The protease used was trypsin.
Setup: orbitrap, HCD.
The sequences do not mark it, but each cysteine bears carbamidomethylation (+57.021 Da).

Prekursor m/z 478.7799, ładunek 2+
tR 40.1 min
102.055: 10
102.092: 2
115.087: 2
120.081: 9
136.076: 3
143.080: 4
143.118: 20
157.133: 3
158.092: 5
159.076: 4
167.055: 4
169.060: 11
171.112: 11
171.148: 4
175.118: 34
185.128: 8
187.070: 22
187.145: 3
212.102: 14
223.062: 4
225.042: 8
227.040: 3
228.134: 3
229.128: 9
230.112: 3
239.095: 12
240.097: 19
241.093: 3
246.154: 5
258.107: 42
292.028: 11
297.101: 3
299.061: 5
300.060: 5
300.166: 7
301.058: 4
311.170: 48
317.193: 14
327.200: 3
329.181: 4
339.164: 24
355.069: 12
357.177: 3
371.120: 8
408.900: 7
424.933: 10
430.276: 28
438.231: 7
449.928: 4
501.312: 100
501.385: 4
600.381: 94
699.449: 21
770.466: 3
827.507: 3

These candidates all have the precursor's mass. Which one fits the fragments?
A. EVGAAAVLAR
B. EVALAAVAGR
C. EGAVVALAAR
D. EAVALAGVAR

Candidate C.

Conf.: firm, 99%
What each peak is:
- a(1), 102.06
- AA-CO internal, 115.09
- AA internal, 143.08
- AV-CO internal, 143.12
- AL-CO internal, 157.13
- y(1)-NH3, 158.09
- a(2), 159.08
- b(2)-H2O, 169.06
- AV internal, 171.11
- y(1), 175.12
- AL internal, 185.13
- b(2), 187.07
- GAV internal, 228.13
- y(2)-NH3, 229.13
- a(3), 230.11
- b(3)-H2O, 240.10
- y(2), 246.15
- b(3), 258.11
- y(3)-NH3, 300.17
- y(3), 317.19
- GAVV internal, 327.20
- a(4), 329.18
- b(4)-H2O, 339.16
- b(4), 357.18
- y(4), 430.28
- b(5)-H2O, 438.23
- y(5), 501.31
- y(6), 600.38
- y(7), 699.45
- y(9), 827.51